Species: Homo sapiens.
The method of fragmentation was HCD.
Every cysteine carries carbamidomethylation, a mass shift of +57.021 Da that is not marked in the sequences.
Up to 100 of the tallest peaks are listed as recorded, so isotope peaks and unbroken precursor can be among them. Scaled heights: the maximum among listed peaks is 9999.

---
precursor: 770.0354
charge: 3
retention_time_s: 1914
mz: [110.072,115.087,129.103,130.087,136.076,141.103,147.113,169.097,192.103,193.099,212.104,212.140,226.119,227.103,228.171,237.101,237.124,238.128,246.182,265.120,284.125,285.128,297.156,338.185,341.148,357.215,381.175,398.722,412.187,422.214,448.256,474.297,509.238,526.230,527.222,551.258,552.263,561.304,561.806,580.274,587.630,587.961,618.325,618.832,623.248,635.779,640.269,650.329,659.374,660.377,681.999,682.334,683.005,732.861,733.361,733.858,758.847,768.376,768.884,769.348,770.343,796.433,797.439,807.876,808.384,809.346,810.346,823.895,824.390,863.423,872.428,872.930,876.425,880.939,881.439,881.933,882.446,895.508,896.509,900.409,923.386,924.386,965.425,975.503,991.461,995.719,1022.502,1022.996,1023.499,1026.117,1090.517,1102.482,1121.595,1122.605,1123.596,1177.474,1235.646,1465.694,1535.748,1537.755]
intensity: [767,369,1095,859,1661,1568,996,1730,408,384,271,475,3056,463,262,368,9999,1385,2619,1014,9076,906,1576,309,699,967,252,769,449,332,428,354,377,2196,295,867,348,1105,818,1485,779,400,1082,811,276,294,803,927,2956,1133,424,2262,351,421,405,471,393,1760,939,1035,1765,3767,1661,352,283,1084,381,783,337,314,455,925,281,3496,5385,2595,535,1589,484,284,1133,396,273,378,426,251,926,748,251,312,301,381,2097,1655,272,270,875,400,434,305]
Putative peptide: TYPADPQAGGDNPEVHGQVEVK
ID confidence: confident, 99%
Close rivals: none
PTMs: none
Error: +3.3 ppm
Bond coverage: 12 of 21
Source protein: Nonsense-mediated mRNA decay factor SMG8 (SMG8, Q8ND04)
Location: 708-729
Protein's organism: Homo sapiens
Precursor neutral mass: 2307.084 Da
Assignments:
  237.124 a2
  284.125 int(PAD)
  881.439 y17^2 isotope
  796.433 y7
  880.939 y17^2
  226.119 int(PQ)
  659.374 y6
  246.182 y2
  881.933 y17^2 2nd isotope
  526.230 int(PQAGGD)
  1121.595 y10
  768.376 y15^2
  169.097 int(PA)
  136.076 imm. Y
  797.439 y7 isotope
  1122.605 y10 isotope
  895.508 y8
  297.156 int(PQA)
  141.103 int(PA-CO)
  580.274 int(PADPQA)
  238.128 a2 isotope
  660.377 y6 isotope
  561.304 y10^2
  129.103 y1-H2O
  618.325 y11^2
  265.120 b2
  147.113 y1
  357.215 y3-H2O
  768.884 y15^2 isotope
  1022.502 y20^2
  872.930 y17-NH3^2 isotope
  285.128 int(PAD) isotope
  1235.646 y11
  130.087 y1-NH3
  561.806 y10^2 isotope
  618.832 y11^2 isotope
  823.895 y16-NH3^2
  398.722 y7^2
  110.072 imm. H
  1022.996 y20^2 isotope
  341.148 int(DPQ)
  896.509 y8 isotope
  733.858 y14^2 2nd isotope
  227.103 int(PE)
  872.428 y17-NH3^2
  412.187 int(ADPQ)
  1535.748 y15
  448.256 y8^2
  681.999 y20^3
  732.861 y14^2
  733.361 y14^2 isotope
  509.238 int(PADPQ)
  474.297 y4
  824.390 y16-NH3^2 isotope
  422.214 int(VHGQ)
  212.104 int(NP)
  228.171 y2-H2O
  381.175 int(PADP)
  1023.499 y20^2 2nd isotope